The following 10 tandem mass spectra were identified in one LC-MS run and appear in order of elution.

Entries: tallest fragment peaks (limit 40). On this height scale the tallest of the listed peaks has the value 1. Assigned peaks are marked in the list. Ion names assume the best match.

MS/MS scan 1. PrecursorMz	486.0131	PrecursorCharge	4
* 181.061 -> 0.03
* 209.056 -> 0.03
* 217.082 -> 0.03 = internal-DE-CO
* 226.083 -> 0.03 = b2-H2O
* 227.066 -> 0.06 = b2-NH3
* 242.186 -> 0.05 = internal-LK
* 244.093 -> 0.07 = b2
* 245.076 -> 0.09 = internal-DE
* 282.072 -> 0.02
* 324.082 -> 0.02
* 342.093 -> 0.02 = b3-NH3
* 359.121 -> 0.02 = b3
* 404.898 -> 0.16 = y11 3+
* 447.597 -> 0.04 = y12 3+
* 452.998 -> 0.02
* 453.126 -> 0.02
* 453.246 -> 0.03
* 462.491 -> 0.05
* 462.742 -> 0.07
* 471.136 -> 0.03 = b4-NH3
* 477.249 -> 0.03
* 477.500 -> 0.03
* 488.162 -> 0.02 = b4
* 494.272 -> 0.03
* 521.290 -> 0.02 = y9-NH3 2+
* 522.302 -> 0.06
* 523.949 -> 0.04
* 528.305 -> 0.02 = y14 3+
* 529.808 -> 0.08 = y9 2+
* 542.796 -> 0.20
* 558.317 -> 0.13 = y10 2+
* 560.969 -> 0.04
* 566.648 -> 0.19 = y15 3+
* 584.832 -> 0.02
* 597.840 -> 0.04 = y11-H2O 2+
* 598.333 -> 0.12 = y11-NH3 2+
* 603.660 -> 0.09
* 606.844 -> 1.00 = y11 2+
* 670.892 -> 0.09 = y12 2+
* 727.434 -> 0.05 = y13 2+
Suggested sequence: DQDELKPGPTNRSRVTK
Match probability: 90%
Could also be: nothing close
Elemental formula: C80H137N27O29
Theoretical neutral mass: 1940.0076 Da

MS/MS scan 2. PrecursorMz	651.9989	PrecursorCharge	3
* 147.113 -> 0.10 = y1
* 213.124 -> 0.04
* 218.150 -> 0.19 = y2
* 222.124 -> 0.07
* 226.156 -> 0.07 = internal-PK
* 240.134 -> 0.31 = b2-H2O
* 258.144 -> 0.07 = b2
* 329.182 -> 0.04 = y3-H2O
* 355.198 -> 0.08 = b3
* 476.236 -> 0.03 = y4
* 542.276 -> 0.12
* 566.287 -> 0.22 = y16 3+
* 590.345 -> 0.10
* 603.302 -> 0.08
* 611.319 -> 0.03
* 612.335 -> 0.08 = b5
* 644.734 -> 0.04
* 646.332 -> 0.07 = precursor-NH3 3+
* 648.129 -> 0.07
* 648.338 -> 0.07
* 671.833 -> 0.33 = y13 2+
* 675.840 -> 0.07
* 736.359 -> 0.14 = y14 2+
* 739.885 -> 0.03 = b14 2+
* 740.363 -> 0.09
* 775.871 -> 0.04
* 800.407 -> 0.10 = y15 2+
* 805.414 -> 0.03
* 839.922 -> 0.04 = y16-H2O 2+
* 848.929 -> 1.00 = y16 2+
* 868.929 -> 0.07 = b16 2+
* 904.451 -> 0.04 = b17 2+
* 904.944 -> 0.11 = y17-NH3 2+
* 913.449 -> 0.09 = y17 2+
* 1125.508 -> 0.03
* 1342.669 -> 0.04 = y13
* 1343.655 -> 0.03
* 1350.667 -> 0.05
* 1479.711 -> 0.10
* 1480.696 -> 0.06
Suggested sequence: KEPKEPREGGGAIEEEAK
Match probability: 90%
Could also be: nothing close
Elemental formula: C82H136N24O31
Theoretical neutral mass: 1952.9803 Da

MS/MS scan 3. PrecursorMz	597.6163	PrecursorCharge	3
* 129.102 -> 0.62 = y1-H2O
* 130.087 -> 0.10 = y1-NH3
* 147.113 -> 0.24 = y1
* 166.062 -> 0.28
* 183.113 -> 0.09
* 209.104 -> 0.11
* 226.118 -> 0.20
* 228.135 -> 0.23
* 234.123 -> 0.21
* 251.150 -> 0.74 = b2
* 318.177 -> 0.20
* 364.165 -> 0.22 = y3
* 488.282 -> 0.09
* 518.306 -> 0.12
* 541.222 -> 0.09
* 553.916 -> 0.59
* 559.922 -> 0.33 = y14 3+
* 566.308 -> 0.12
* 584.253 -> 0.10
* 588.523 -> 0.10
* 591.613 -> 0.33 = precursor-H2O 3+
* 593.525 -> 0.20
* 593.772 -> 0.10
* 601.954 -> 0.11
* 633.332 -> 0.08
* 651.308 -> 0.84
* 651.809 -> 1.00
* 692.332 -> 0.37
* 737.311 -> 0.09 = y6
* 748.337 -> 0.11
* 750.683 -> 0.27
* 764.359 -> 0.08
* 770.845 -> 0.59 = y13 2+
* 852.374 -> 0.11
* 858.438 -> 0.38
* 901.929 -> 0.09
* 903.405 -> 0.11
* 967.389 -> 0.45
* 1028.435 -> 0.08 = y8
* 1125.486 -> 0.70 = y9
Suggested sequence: IHTGEKPYQC[Carbamidomethyl]NVC[Carbamidomethyl]GK
Match probability: 90%
Could also be: nothing close
Elemental formula: C75H119N23O24S2
Theoretical neutral mass: 1789.8240 Da

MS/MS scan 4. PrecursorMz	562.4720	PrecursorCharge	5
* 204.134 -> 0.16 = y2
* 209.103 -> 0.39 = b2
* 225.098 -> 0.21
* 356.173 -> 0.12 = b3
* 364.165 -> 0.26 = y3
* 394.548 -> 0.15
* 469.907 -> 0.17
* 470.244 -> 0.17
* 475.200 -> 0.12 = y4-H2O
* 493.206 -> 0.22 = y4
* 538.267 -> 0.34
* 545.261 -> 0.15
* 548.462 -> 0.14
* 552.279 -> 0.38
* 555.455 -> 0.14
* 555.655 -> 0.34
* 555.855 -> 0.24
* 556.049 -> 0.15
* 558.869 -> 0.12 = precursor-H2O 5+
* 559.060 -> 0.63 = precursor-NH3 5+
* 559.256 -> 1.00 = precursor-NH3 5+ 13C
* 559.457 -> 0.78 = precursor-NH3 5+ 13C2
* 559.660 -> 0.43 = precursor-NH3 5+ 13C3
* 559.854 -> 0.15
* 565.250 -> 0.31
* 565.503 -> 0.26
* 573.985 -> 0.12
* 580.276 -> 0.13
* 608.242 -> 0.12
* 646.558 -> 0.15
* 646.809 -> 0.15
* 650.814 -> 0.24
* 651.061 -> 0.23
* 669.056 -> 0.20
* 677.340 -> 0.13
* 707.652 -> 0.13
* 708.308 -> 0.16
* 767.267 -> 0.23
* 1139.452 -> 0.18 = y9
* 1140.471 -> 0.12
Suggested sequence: AHFIQHQRVHTGEKPFQC[Carbamidomethyl]NEC[Carbamidomethyl]GK
Match probability: 90%
Could also be: nothing close
Elemental formula: C120H182N40O35S2
Theoretical neutral mass: 2807.3133 Da

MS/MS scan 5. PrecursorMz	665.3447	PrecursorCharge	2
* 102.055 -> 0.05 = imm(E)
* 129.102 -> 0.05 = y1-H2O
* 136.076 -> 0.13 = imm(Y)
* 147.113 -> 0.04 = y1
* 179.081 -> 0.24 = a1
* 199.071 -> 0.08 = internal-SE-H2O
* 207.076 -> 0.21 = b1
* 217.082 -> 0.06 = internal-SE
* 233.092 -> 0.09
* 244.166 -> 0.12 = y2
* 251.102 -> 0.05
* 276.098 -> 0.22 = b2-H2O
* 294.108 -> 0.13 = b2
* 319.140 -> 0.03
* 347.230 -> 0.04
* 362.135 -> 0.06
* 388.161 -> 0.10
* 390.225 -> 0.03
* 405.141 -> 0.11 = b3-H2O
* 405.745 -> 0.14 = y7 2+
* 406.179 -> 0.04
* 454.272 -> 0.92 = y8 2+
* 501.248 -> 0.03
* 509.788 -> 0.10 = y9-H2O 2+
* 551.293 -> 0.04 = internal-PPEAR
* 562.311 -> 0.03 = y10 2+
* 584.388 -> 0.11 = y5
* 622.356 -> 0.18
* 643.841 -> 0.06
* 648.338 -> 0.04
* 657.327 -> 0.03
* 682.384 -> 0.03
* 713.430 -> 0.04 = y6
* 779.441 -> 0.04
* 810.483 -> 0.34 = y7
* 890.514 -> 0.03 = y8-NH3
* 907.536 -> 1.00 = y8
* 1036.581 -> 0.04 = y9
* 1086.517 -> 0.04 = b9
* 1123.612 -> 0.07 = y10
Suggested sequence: [Carbamyl]-YSEPPEARIPK
Match probability: 99%
Could also be: nothing close
Elemental formula: C59H92N16O19
Theoretical neutral mass: 1328.6725 Da

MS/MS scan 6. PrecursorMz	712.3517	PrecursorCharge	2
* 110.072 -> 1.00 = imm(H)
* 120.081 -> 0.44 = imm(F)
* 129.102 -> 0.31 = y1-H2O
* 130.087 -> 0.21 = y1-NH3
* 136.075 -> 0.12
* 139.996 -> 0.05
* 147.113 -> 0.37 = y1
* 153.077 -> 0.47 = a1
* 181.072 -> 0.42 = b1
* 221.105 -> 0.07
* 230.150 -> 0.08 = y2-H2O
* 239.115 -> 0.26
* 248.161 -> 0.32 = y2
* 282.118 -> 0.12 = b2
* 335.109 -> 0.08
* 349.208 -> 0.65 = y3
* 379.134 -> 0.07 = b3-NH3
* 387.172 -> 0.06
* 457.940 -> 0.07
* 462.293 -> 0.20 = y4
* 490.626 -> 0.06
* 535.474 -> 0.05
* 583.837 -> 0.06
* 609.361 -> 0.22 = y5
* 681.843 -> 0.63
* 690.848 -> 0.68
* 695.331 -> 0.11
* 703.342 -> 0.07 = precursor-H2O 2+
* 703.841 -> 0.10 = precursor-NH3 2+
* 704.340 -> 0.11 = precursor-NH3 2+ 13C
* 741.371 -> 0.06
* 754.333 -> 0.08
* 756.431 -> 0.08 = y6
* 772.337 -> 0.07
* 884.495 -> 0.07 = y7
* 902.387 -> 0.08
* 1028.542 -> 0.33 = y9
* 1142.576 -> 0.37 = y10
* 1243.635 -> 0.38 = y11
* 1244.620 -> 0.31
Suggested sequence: [Carbamyl]-HTNGSQFFITTK
Match probability: 99%
Could also be: nothing close
Elemental formula: C63H94N18O20
Theoretical neutral mass: 1422.6892 Da

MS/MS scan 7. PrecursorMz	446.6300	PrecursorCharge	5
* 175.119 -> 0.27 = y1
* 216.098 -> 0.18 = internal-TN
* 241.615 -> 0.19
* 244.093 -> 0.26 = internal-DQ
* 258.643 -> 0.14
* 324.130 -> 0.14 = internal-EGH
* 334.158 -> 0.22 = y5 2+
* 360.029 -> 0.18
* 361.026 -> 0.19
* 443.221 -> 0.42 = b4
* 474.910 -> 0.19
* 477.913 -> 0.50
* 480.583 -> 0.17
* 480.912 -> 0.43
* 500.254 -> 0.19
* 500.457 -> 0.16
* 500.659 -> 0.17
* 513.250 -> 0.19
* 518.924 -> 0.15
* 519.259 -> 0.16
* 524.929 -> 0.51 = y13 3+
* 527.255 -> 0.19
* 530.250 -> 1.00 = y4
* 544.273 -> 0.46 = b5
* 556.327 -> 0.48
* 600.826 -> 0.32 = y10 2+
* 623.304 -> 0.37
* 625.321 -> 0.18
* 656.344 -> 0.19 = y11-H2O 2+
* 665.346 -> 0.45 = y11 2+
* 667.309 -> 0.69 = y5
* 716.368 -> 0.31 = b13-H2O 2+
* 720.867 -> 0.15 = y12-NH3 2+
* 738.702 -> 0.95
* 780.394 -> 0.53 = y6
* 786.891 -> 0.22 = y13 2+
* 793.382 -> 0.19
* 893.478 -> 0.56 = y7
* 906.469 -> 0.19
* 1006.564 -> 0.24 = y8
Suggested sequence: LTNNTLDQEGHIILHSMHR
Match probability: 99%
Could also be: nothing close
Elemental formula: C94H153N31O30S
Theoretical neutral mass: 2228.1120 Da

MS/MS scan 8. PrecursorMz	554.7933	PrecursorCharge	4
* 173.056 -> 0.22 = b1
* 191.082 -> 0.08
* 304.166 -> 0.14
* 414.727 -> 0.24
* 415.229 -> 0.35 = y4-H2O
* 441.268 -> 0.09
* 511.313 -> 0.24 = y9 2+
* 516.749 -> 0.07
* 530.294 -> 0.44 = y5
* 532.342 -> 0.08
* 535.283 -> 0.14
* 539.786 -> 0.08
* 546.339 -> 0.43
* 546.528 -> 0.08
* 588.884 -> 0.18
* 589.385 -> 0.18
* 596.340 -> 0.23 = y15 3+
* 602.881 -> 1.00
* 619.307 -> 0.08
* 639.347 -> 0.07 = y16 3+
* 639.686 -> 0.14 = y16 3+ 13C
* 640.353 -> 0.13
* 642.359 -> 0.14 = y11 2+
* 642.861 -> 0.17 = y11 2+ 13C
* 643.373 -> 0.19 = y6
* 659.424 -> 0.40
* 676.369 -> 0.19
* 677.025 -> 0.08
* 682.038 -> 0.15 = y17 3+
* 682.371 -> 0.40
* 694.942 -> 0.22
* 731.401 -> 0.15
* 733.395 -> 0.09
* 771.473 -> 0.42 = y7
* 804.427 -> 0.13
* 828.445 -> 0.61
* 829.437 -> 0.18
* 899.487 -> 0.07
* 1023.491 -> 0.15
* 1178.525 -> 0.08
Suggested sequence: [Carbamyl]-EQEFRSIFDHIKLPQASK
Match probability: 90%
Could also be: nothing close
Elemental formula: C99H154N28O30
Theoretical neutral mass: 2215.1386 Da

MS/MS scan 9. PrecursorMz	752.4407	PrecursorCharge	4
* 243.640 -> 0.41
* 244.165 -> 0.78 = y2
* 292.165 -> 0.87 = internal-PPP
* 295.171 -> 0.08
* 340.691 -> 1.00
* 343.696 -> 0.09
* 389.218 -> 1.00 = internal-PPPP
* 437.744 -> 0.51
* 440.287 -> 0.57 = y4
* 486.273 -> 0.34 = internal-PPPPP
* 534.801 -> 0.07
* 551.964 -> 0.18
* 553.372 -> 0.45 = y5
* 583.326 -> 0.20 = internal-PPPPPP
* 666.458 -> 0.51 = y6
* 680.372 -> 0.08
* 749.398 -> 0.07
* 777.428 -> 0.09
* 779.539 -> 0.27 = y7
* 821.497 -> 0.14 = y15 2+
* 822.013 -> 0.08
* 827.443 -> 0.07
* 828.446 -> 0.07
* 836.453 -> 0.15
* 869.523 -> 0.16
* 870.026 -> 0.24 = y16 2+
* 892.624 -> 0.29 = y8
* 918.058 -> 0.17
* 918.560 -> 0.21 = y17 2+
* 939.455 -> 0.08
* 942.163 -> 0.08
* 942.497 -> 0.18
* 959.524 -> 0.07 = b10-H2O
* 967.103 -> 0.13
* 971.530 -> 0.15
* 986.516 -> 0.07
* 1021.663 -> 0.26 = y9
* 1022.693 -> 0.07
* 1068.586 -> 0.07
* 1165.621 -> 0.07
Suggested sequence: VTPPPPPPPPPPPPPPPQ[Deamidated]SLELLLLPVPK
Match probability: 85%
Could also be: VTPPPPPPPPPPPPPPPQSLELLLLPVPK via the M+1 peak (prob. 5%)
A deamidated peptide is hard to tell from a heavier isotope of the unmodified one.
Elemental formula: C148H232N30O36
Theoretical neutral mass: 3005.7246 Da

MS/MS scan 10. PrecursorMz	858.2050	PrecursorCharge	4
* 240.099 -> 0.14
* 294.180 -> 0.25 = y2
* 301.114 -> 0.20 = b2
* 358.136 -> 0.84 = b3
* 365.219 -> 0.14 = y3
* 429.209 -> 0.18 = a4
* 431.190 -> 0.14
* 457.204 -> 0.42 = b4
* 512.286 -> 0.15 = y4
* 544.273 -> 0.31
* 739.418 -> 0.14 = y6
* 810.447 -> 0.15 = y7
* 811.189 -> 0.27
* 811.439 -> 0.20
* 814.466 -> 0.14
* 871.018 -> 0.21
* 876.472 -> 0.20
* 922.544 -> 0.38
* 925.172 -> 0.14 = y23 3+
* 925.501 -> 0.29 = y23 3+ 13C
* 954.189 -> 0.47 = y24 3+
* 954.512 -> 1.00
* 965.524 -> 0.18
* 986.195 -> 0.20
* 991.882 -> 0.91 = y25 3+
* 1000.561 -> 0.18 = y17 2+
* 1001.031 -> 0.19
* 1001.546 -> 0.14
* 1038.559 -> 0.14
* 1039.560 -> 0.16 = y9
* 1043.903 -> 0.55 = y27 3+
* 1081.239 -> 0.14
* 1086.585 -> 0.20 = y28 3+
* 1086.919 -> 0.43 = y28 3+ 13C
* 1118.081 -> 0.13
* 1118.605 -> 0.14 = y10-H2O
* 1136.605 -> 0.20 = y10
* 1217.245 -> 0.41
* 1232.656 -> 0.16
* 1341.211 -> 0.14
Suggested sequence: [Carbamyl]-EQGVLSFWRGNLANVIRYFPTQALNFAFK
Match probability: 99%
Could also be: nothing close
Elemental formula: C161H237N43O41
Theoretical neutral mass: 3428.7782 Da

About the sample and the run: The biological material was derived from Homo sapiens. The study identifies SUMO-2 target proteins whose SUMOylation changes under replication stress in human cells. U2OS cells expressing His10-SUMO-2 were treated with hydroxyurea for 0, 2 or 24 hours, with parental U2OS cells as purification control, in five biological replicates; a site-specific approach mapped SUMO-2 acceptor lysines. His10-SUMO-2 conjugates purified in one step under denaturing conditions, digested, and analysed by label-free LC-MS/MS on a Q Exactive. Recorded for this sample: strain: U2OS; treatment: hydroxyurea; time: 2 h; extract: His10-SUMO-2 conjugate purification (denaturing). Proteins were proteolysed with trypsin. Peptides were fragmented with HCD.